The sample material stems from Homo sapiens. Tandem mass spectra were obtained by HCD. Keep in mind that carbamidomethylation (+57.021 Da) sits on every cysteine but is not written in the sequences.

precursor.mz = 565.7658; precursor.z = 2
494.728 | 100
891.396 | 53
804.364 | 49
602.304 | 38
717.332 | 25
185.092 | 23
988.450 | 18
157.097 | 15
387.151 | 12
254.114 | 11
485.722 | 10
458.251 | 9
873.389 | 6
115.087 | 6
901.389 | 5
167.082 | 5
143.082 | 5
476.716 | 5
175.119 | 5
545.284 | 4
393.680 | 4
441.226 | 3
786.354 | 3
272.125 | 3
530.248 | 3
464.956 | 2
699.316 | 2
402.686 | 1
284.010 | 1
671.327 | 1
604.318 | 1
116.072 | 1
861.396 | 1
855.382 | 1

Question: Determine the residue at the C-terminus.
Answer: Arginine, symbol R.

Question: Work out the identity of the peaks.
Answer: 115.087 [a(2)] | 143.082 [b(2)] | 157.097 [int(PS-28)] | 167.082 [int(PS-18)] | 175.119 [y(1)] | 185.092 [int(PS)] | 254.114 [int(PSS-18)] | 272.125 [int(PSS)] | 387.151 [int(PSSN(deam))] | 393.680 [y(7)-18^2] | 402.686 [y(7)^2] | 441.226 [y(3)-17] | 458.251 [y(3)] | 485.722 [y(9)-18^2] | 494.728 [y(9)^2] | 530.248 [y(10)^2] | 545.284 [y(4)] | 602.304 [y(5)] | 699.316 [y(6)-18] | 717.332 [y(6)] | 786.354 [y(7)-18] | 804.364 [y(7)] | 873.389 [y(8)-18] | 891.396 [y(8)] | 988.450 [y(9)]

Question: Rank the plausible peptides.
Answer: {"AAPSSN(deam)GSPWR": "very strong"}